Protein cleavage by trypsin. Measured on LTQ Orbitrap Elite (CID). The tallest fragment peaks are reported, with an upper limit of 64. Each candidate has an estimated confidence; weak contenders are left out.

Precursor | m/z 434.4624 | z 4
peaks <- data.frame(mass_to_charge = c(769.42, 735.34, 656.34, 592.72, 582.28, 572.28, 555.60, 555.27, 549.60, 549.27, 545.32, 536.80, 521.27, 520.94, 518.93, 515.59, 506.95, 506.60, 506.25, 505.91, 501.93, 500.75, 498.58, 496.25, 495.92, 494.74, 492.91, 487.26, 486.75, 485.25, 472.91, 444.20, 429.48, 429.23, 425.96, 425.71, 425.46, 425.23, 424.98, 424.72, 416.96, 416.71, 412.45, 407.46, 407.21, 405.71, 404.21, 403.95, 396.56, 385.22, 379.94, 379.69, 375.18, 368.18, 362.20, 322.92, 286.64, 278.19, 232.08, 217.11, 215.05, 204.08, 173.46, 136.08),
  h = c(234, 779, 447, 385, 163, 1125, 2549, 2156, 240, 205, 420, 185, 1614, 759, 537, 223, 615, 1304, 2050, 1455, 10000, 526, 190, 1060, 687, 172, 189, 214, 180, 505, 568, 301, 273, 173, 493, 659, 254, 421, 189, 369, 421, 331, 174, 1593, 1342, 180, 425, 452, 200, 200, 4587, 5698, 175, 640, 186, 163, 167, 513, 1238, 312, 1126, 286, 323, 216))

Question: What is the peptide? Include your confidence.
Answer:
1. AC(+57.02)SDRPTVIYSSNHK 99%

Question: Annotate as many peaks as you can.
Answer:
- imm. Y, 136.08
- a2, 204.08
- b2, 232.08
- y5^2, 286.64
- y6^2, 368.18
- y14^4, 416.71
- y14^4 iso1, 416.96
- y7^2, 424.72
- b8^2, 444.20
- y12^3, 472.91
- y4, 485.25
- b9^2, 500.75
- y13^3, 501.93
- y14^3, 555.27
- y14^3 iso1, 555.60
- y5, 572.28
- b10^2, 582.28
- y6, 735.34